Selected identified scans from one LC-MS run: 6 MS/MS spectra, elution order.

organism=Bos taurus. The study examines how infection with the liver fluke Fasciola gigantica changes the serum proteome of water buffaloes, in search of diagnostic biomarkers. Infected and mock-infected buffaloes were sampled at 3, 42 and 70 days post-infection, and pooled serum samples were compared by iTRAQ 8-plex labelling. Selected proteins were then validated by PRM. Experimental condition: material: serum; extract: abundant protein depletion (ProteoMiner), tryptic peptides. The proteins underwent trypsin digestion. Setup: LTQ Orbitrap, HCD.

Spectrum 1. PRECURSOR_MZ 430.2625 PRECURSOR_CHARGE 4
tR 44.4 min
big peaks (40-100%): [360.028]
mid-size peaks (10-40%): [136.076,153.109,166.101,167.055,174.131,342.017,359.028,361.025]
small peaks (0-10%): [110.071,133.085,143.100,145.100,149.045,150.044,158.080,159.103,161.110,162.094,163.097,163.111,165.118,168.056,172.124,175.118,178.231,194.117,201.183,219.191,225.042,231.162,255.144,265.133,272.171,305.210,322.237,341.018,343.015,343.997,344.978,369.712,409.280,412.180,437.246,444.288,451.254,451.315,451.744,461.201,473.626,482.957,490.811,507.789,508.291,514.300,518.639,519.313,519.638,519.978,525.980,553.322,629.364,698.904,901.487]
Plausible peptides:
1. (itraq8)-RYNYLK(itraq8)PR - very likely
Modifications: an iTRAQ 8-plex tag on the N-terminus and an iTRAQ 8-plex tag on K6; Chemical formula: C65[13C]14H128N22[15N]2O18; Calculated monoisotopic mass: 1717.0249 Da; Matched intensity: 14%; Neutral mass: 1717.021 Da
Labelled peaks: {"imm. Y": 136.076, "y1": 175.118, "b1^2+": 231.162, "y2-NH3": 255.144, "y2": 272.171, "cleaved tag": 305.210, "b3^2+": 369.712, "y4^2+": 409.280, "b6^3+": 482.957, "y5^2+": 490.811, "b5^2+": 507.789, "y7^2+": 629.364, "b4": 901.487}

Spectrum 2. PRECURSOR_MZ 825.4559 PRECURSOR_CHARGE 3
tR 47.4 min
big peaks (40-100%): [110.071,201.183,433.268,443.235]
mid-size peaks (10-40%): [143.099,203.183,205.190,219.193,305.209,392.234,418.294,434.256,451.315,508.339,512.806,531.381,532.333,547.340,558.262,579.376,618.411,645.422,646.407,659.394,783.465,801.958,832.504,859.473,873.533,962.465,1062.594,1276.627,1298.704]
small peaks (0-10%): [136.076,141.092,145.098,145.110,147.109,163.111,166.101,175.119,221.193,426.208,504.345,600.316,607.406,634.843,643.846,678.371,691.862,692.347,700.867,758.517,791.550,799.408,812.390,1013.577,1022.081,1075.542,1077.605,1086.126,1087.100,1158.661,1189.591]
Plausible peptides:
1. [+304.2054]-EIVHIQIGQC[+58.0055]GNQIGAK[+304.2054] - very likely
From protein: Tubulin beta chain (TUBB1, A0A3Q1M442); Neutral mass: 2473.346 Da
Labelled peaks: {"imm. H": 110.071, "cleaved tag": 305.209, "b4^2+": 392.234, "b1": 434.256, "y1": 451.315, "y2-H2O": 504.345, "b6^2+": 512.806, "b2": 547.340, "y3": 579.376, "a3": 618.411, "b3": 646.407, "b4": 783.465}

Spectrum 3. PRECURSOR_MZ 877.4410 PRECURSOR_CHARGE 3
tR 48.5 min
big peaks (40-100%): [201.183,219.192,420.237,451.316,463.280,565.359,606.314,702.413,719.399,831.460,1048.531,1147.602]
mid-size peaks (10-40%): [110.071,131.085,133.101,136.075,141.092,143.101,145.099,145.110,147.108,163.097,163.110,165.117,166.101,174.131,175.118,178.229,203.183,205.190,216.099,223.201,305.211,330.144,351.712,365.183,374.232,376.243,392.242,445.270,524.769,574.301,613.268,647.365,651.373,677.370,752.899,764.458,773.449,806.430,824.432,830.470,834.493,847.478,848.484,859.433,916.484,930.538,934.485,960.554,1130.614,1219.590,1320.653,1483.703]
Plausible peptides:
1. [+304.2054]-DWLSQNVYTC[+58.0055]QVEHNK[+304.2054] - very likely
Neutral mass: 2629.301 Da
Labelled peaks: {"imm. H": 110.071, "imm. Y": 136.075, "int. SQ": 216.099, "cleaved tag": 305.211, "y3^2+": 351.712, "a1": 392.242, "b1": 420.237, "y1": 451.316, "y2": 565.359, "b2": 606.314, "y3": 702.413, "b3": 719.399, "b4": 806.430, "y4": 831.460, "b5-H2O": 916.484, "y5": 930.538, "b5": 934.485, "b6": 1048.531, "b7": 1147.602, "y7": 1219.590, "y8": 1320.653, "y9": 1483.703}

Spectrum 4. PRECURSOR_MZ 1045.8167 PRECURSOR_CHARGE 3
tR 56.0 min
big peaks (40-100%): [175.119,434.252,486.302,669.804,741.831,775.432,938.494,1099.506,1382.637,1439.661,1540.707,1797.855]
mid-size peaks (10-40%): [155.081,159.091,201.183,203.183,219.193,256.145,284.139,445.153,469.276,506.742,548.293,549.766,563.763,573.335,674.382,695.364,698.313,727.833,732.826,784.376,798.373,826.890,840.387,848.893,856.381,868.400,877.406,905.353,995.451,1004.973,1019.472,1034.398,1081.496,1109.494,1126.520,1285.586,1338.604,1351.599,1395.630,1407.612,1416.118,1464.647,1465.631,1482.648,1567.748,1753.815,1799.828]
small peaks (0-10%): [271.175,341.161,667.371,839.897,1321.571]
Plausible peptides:
1. [+304.2054]-ENFC[+58.0055]RNPDGSITGPWC[+58.0055]YTTSPTLR - very likely
From protein: Prothrombin (F2, P00735); Neutral mass: 3134.428 Da
Labelled peaks: {"int. GP": 155.081, "imm. W": 159.091, "y1": 175.119, "int. PW-CO": 256.145, "y2-NH3": 271.175, "int. PW": 284.139, "int. GPW": 341.161, "b1": 434.252, "int. PWC[+58.0055]": 445.153, "y4-NH3": 469.276, "y4": 486.302, "b5^2+": 506.742, "b2": 548.293, "b6^2+": 563.763, "y5": 573.335, "a3": 667.371, "b8^2+": 669.804, "y6": 674.382, "b3": 695.364, "b9^2+": 698.313, "b10-H2O^2+": 732.826, "b10^2+": 741.831, "y7": 775.432, "b11^2+": 798.373, "b12-H2O^2+": 839.897, "b12-NH3^2+": 840.387, "b12^2+": 848.893, "b4": 856.381, "b13-H2O^2+": 868.400, "b13^2+": 877.406, "y8": 938.494, "b5-NH3": 995.451, "y9-H2O": 1081.496, "y9": 1099.506, "b6-NH3": 1109.494, "b6": 1126.520, "y10": 1285.586, "b8-NH3": 1321.571, "b8": 1338.604, "y23^2+": 1351.599, "y11": 1382.637, "b9": 1395.630, "b22-NH3^2+": 1416.118, "y12": 1439.661, "b10-H2O": 1464.647, "b10-NH3": 1465.631, "b10": 1482.648, "y13": 1540.707, "b13": 1753.815, "y16": 1797.855}

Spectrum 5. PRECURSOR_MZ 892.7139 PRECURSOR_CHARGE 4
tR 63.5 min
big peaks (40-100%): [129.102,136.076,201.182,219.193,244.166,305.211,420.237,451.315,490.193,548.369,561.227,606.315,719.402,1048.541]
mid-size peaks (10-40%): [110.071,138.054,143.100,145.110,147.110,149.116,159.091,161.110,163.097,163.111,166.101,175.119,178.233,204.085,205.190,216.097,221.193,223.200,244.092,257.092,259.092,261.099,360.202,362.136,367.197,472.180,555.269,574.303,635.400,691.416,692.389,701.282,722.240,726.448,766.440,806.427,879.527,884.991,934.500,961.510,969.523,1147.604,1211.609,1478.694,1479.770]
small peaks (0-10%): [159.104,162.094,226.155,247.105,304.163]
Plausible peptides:
1. [+304.2054]-DWLSQNVYTC[+58.0055]QVEHNK[+304.2054]ETFQK[+304.2054] - very likely
Neutral mass: 3566.826 Da
Labelled peaks: {"imm. H": 110.071, "imm. Y": 136.076, "imm. W": 159.091, "cleaved tag": 305.211, "b1": 420.237, "y1": 451.315, "int. TC[+58.0055]QV": 490.193, "b2": 606.315, "a3": 691.416, "b3": 719.402, "y3": 726.448, "b4": 806.427, "y9^2+": 884.991, "b5": 934.500, "b6": 1048.541, "b7": 1147.604}

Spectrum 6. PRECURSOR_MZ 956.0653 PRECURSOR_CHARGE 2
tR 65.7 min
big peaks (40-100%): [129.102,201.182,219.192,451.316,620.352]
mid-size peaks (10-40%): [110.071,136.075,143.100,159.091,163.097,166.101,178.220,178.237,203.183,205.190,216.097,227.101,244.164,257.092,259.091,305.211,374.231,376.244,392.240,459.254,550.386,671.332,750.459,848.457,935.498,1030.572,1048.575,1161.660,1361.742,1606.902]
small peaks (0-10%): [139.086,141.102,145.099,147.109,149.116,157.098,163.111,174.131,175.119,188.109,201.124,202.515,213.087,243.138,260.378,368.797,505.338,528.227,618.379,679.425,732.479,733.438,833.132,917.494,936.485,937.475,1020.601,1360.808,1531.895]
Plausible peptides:
1. (itraq8)-SLDLDSIIAEVK(itraq8) - near certain
Modifications: an iTRAQ 8-plex tag on the N-terminus and an iTRAQ 8-plex tag on K12; Chemical formula: C71[13C]14H147N19[15N]2O27; Calculated monoisotopic mass: 1910.1186 Da; Matched intensity: 33%; Neutral mass: 1910.116 Da
Labelled peaks: {"cleaved tag": 305.211, "b1": 392.240, "y1": 451.316, "y2": 550.386, "b3": 620.352, "y3": 679.425, "b4": 733.438, "y4": 750.459, "b5": 848.457, "b6-H2O": 917.494, "b6": 935.498, "b7-H2O": 1030.572, "b7": 1048.575, "b8": 1161.660, "b10": 1361.742}